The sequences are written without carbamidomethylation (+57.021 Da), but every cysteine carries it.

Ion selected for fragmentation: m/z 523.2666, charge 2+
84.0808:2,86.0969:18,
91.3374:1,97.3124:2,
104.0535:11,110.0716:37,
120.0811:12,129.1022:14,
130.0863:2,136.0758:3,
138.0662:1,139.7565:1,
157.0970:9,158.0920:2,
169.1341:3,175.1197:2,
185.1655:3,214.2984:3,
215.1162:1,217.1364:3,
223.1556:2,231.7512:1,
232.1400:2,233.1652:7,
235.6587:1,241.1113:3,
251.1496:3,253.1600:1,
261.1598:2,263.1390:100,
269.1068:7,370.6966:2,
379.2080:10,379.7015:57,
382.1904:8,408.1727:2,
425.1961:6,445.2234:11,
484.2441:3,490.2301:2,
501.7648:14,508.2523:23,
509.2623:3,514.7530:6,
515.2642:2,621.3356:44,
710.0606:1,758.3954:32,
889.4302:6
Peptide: (carb)-LMHLEFGR (0.99)
Mods: carbamylation on the N-terminus
Theoretical neutral mass: 1044.5175 Da
Bond coverage: 7 of 7
Taxon: Homo sapiens
Measured neutral mass: 1044.519 Da
Stretches of unproven order: none
Ion assignments: y1 175.1197, y2 232.1400, y3 379.2080, y4 508.2523, y5 621.3356, y6 758.3954, y6(2+) 379.7015, y7 889.4302, y7(2+) 445.2234, b1 157.0970, b3 425.1961, y1-NH3 158.0920, y2-NH3 215.1162, y6-H2O(2+) 370.6966, a1 129.1022, p-NH3(2+) 514.7530, int(HL-CO) 223.1556, int(MH-CO) 241.1113, int(HL) 251.1496, int(MH) 269.1068, int(MHL) 382.1904, imm(L/I) 86.0969, imm(M) 104.0535, imm(H) 110.0716, imm(F) 120.0811

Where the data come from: In terms of species, the sample is from Homo sapiens. Sample conditions: material: lung tissue; clinical group: lung adenocarcinoma tumor; method: nanoLC-MS/MS, Q Exactive Plus, data-dependent, label-free. Proteolytic enzyme: trypsin. Spectra were acquired by HCD fragmentation.